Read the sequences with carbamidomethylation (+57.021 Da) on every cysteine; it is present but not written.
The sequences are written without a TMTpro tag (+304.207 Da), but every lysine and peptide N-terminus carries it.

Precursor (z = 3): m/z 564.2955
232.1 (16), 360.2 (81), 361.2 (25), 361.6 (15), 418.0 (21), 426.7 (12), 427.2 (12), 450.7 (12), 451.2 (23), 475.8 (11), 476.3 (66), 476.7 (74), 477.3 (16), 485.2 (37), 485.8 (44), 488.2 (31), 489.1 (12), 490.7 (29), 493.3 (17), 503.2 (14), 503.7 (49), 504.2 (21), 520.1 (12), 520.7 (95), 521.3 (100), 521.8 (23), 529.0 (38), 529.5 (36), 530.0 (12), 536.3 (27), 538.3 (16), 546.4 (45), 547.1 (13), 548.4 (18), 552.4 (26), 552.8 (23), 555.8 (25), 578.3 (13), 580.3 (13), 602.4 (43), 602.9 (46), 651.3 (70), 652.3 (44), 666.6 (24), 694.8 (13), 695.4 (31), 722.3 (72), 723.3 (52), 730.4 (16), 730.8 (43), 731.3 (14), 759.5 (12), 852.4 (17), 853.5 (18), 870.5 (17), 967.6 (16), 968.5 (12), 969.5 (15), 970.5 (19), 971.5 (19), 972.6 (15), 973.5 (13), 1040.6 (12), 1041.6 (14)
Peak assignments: y2 (232.1), y4 (360.2), y5 (488.2), y6 (651.3), y7 (722.3), y7++ (361.6), y11++ (555.8), b5 (870.5), b6 (969.5), b6++ (485.2), b7 (1040.6), b7++ (521.3), b8++ (602.4), b9++ (666.6), b10++ (694.8), b11++ (730.8), b5-H2O (852.4), b6-H2O++ (476.3), y4 isotope (361.2), y5 isotope (489.1)
Candidate sequences: {"YIDSSVAYQGAGR": "99%"}
Formula: C68[13C]7H116N18[15N]2O24 | Precursor mass error: -0.0 ppm | Protein match: Thymidylate kinase (tmk, A0A291QD58) | Position in protein: 603-615 | Species: Streptomyces formicae | Observed mass: 1689.865 Da | Order not shown by the fragments: Y1-I2, D3-S5, G12-R13

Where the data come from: Material from Streptomyces formicae was analysed. enzyme=trypsin. The mass spectrometer used was Orbitrap Eclipse, with CID as the fragmentation method. Expect fragment mass errors of up to 0.5 m/z.